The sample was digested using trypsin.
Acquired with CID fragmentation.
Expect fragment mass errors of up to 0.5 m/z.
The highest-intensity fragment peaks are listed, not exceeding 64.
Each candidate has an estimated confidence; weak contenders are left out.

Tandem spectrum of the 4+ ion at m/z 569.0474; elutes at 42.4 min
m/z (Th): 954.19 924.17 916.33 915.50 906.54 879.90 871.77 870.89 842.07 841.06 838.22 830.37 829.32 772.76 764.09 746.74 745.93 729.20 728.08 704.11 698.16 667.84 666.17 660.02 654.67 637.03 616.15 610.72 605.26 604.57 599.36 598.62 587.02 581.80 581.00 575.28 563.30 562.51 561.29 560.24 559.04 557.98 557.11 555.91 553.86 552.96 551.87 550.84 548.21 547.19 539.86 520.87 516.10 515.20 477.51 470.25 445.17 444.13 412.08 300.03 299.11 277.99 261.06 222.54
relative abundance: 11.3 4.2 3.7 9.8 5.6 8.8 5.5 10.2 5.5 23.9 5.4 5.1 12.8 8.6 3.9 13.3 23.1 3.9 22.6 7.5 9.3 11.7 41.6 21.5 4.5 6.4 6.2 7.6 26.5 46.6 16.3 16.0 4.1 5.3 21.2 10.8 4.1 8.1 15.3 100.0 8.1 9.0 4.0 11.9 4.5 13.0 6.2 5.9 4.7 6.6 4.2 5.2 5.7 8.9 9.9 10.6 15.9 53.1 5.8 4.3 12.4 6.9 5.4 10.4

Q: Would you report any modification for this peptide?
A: Negative.

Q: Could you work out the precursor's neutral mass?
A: It is 2272.160 Da, since (m/z − 1.00728) × 4 gives that value.

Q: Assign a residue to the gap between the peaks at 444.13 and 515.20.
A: The step is 71.07; alanine (A) has residue mass 71.04 and matches it.

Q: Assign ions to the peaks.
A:
444.13 → y4
515.20 → y5 +A
470.25 → y9++
838.22 → y16++
604.57 → y17+++ +H
666.17 → y19+++ +SP
277.99 → b2 +YN
667.84 → b12++
772.76 → b14++ +PI
879.90 → b16++ +LT
915.50 → b17++ +A
261.06 → b2-NH3
870.89 → b16-H2O++
599.36 → b5 or y6-NH3

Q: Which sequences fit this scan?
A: YNSPHPTLADHTPILTAPATR (0.99)

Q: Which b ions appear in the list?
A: b2, b12, b14, b16 and b17.